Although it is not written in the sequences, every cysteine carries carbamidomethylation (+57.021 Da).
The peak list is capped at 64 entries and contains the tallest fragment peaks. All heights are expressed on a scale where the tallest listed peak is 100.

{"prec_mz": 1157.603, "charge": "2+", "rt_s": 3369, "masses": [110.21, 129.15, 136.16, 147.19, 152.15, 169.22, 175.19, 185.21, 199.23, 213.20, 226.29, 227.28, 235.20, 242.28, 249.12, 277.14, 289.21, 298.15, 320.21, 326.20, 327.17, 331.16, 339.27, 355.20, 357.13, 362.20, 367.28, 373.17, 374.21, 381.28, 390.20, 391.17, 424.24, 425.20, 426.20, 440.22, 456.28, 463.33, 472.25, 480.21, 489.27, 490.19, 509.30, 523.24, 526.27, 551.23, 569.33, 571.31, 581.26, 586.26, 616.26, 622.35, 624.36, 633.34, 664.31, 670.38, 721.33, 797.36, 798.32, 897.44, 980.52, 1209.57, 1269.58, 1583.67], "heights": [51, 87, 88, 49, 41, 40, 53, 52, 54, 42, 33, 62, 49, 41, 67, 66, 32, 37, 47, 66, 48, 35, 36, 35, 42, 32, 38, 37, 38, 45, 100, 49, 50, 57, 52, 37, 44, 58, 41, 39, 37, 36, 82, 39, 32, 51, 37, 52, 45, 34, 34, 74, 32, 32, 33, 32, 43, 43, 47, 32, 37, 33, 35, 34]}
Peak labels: 129.15 y1-H2O, 136.16 immonium Y, 147.19 y1, 249.12 b2, 320.21 b3, 381.28 y3, 480.21 b4, 509.30 y4, 622.35 y5, 721.33 b7, 980.52 y9
Rank 1: TM[Oxidation]ACGIAGLSVAADSLSAIKYAK (probable, 90%)
PTMs: oxidation on M2
Elemental formula: C99H168N26O33S2
Theoretical neutral mass: 2313.1709 Da
Backbone bonds with an ion: 9 of 22
From protein: Formate acetyltransferase 1 (pflB, P09373)
Species: Escherichia coli
Neutral mass: 2313.191 Da

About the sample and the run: The origin of the sample is Escherichia coli. Sample details: material: cell pellet; medium: Mueller-Hinton II broth; time: overnight culture. The peptides result from digestion with trypsin. Tandem mass spectra were obtained on Orbitrap Fusion Lumos by means of HCD fragmentation. Fragment m/z values are accurate only to about 0.5.